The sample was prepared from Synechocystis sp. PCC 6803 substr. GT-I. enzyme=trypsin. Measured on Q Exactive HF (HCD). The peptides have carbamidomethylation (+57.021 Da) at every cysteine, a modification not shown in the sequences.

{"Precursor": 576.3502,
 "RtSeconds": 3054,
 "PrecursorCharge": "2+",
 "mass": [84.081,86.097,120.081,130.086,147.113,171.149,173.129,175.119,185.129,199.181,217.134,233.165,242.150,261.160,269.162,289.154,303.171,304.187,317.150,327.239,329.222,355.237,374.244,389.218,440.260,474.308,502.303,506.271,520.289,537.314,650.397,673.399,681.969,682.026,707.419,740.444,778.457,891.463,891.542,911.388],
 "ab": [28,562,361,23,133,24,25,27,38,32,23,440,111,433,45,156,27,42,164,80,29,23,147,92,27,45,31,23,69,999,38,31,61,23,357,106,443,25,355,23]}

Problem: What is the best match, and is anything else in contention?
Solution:
1) FLLAGIPPAPR (99%)

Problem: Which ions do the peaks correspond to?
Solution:
imm. L/I 86.097
imm. F 120.081
y1 175.119
int. LA 185.129
a2 233.165
int. LAG 242.150
b2 261.160
y5 2+ 269.162
int. LLAG 355.237
b3 374.244
y4 440.260
a5 474.308
b5 502.303
y5-NH3 520.289
y5 537.314
y6 650.397
y7 707.419
y8 778.457
y9 891.542

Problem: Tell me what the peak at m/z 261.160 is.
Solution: Ion: b2. m/z: 261.160. Corresponds to the first 2 residues (FL), charge 1+.

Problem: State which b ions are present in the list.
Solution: b2, b3 and b5.

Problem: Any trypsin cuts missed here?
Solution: None.